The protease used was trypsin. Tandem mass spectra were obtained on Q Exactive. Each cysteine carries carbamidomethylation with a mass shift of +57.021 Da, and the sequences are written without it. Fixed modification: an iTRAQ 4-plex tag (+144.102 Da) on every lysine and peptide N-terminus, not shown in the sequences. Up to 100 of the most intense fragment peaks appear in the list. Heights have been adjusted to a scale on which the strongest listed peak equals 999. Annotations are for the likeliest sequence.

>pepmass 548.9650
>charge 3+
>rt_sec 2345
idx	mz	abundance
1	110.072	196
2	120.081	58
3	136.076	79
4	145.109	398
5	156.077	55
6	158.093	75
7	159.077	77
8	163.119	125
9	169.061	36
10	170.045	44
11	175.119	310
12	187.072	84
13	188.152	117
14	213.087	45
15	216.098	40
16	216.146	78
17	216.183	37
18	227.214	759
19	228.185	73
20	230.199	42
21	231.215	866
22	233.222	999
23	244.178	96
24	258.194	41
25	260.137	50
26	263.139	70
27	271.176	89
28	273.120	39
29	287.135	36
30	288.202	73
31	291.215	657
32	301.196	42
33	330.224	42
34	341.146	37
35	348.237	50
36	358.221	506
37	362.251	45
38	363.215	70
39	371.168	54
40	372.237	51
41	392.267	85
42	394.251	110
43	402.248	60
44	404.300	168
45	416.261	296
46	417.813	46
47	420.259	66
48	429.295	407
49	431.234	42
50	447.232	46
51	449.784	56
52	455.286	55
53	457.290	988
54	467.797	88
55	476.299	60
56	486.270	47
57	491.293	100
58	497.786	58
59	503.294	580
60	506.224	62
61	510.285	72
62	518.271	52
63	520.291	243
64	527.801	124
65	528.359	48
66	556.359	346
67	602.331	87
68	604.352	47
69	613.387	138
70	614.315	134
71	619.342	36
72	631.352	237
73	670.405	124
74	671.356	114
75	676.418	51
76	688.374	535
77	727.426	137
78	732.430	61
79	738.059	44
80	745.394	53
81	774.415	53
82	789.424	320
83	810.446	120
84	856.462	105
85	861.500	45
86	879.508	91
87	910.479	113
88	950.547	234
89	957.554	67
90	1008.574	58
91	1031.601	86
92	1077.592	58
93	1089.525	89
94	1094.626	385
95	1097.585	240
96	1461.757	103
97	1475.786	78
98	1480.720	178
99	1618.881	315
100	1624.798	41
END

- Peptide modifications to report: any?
  Modifications to report: none.

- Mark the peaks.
  m/z 175.119: y1
m/z 288.202: y2
m/z 416.261: y4
m/z 503.294: y5
m/z 631.352: y6
m/z 688.374: y7
m/z 789.424: y8
m/z 1089.525: y12
m/z 244.178: b1
m/z 358.221: b2
m/z 457.290: b3
m/z 556.359: b4
m/z 613.387: b5
m/z 670.405: b6
m/z 727.426: b7
m/z 856.462: b8
m/z 158.093: y1-NH3
m/z 271.176: y2-NH3
m/z 486.270: y5-NH3
m/z 671.356: y7-NH3
m/z 216.183: a1
m/z 330.224: a2
m/z 429.295: a3
m/z 528.359: a4
m/z 216.098: SGA internal
m/z 273.120: GQS internal
m/z 287.135: TGQ internal
m/z 145.109: tag ion

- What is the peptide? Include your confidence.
  VNVVGGGETGQSGAIR
Match probability: 99%
Close rivals: nothing close

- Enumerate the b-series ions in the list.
  b1, b2, b3, b4, b5, b6, b7 and b8.